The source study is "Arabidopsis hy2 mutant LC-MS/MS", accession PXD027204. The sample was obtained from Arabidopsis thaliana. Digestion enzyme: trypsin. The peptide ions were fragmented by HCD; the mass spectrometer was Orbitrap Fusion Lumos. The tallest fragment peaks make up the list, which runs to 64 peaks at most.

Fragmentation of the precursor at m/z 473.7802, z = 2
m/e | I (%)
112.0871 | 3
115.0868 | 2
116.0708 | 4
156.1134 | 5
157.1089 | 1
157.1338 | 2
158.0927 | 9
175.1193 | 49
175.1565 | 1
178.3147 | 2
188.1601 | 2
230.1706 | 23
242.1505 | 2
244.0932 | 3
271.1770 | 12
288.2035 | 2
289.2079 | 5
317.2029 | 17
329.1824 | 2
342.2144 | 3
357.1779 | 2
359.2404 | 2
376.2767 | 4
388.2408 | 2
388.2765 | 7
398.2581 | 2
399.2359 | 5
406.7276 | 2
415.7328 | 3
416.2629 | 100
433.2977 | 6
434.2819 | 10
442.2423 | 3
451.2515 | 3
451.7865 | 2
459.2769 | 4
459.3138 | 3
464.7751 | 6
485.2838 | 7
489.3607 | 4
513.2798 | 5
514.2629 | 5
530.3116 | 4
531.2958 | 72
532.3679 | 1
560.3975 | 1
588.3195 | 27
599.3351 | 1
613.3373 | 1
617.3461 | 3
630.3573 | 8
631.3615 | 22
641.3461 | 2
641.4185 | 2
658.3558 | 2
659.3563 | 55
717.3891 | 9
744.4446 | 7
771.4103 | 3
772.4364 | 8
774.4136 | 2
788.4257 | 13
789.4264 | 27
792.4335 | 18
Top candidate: [TMT6plex]-SVN[Deamidated]GAIR (95%)
PTMs: a TMT 6/10/11-plex tag on the N-terminus and deamidation on N3; Chemical formula: C37[13C]4H72N11[15N]O13; Calculated monoisotopic mass: 945.5446 Da; Matched intensity: 57%; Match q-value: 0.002; Precursor neutral mass: 945.546 Da
Annotated peaks: 112.0871 immonium R-NH3; 157.1089 y1-H2O; 158.0927 y1-NH3; 175.1193 y1; 230.1706 tag ion; 242.1505 GAI internal; 244.0932 N[Deamidated]GA internal; 271.1770 y2-NH3; 288.2035 y2; 289.2079 a1; 317.2029 b1; 342.2144 y3-NH3; 357.1779 N[Deamidated]GAI internal; 359.2404 y3; 388.2765 a2; 398.2581 b2-H2O; 399.2359 y4-NH3; 464.7751 precursor-H2O++; 531.2958 b3; 588.3195 b4; 630.3573 y6; 631.3615 a5; 641.3461 b5-H2O; 659.3563 b5; 744.4446 a6; 772.4364 b6